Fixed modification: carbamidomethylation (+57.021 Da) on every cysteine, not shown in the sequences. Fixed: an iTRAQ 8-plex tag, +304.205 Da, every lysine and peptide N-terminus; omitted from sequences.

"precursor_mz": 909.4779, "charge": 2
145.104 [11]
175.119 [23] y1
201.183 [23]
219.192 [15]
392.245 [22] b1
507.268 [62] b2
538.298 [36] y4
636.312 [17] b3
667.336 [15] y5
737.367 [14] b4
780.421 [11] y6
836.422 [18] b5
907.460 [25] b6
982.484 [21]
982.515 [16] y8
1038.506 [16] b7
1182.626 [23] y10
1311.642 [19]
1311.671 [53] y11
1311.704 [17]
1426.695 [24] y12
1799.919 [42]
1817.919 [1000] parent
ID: SDETVAMIESYLR
Assignment confidence: 0.99
Calculated monoisotopic mass: 1816.9184 Da
Error: +12.6 ppm
Explained intensity: 90%
Backbone bonds with an ion: 10 of 12
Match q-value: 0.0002
Observed mass: 1816.941 Da
Order not fixed by the main ion series: S10-L12

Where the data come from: The biological material was derived from Arachis hypogaea. Sample details: run type: fraction series; material: shell; extract: high-pH reversed-phase peptide fraction; itraq channels: mixed treatment conditions. Protease used: trypsin. Measurements were performed with TripleTOF 5600 as the instrument.